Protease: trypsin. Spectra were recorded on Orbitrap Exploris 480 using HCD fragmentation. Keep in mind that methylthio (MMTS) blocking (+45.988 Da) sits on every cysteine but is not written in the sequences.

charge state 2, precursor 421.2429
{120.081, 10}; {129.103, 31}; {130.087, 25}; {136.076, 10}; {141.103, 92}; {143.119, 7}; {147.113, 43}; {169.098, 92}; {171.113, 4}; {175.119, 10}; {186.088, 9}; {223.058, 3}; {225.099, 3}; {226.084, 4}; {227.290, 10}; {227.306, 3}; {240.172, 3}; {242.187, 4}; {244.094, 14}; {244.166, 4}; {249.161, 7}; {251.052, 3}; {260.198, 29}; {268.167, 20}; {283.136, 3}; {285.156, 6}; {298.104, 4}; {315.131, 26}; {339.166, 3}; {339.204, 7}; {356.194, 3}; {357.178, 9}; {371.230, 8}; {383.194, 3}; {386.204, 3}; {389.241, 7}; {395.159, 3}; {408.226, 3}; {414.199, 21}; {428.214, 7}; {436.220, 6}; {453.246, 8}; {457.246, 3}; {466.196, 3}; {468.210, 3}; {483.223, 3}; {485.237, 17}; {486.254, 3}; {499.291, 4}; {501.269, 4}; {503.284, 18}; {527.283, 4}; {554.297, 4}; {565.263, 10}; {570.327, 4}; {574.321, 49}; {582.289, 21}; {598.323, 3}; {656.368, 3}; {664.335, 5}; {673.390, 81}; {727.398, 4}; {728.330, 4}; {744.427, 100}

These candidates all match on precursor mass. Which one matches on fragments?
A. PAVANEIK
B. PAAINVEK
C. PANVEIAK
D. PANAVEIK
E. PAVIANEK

A = PAVANEIK. Number of matched b and y ions: 12 for A, 4 for B, 5 for C, 9 for D and 6 for E.

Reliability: high, 99%
Ions assigned: 147.11 -> y1, 260.20 -> y2, 389.24 -> y3, 503.28 -> y4, 574.32 -> y5, 673.39 -> y6, 744.43 -> y7, 169.10 -> b2, 268.17 -> b3, 339.20 -> b4, 453.25 -> b5, 582.29 -> b6, 129.10 -> y1-H2O, 130.09 -> y1-NH3, 242.19 -> y2-H2O, 371.23 -> y3-H2O, 486.25 -> y4-NH3, 656.37 -> y6-NH3, 727.40 -> y7-NH3, 436.22 -> b5-NH3, 565.26 -> b6-NH3, 141.10 -> a2, 240.17 -> a3, 554.30 -> a6, 143.12 -> internal AV-CO, 171.11 -> internal AV, 186.09 -> internal AN, 226.08 -> internal NE-H2O, 244.09 -> internal NE, 285.16 -> internal VAN, 315.13 -> internal ANE, 339.17 -> internal NEI-H2O, 356.19 -> internal AVAN, 357.18 -> internal NEI, 414.20 -> internal VANE, 428.21 -> internal ANEI